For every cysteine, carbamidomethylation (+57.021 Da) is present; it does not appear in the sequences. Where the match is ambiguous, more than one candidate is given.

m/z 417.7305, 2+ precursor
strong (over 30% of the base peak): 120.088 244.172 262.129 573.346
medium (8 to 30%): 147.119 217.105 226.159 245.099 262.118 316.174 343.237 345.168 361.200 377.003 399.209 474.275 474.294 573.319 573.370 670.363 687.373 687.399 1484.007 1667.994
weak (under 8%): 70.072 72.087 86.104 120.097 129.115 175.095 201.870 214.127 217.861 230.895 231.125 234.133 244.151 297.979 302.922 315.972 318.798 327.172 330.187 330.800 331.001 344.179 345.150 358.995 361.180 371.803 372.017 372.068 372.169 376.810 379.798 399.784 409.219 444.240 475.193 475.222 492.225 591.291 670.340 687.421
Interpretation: FNVMVPK - 99%
Theoretical neutral mass: 833.4469 Da; Precursor error: -0.6 ppm; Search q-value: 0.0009; Order not shown by the fragments: P6-K7
Ions assigned:
y2-H2O 226.159
a2 234.133
y2 244.172
b2-NH3 245.099
b2 262.118
VMV internal 330.187
y3 343.237
b3 361.180
prec-NH3++ 409.219
y4 474.275
b4-NH3 475.193
b4 492.225
y5 573.346
b5 591.291
b6-H2O 670.340
y6-NH3 670.363
y6 687.373

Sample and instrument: Sample from Amphibalanus amphitrite. Cleaved with trypsin. The experiment used TripleTOF 5600 as its mass spectrometer.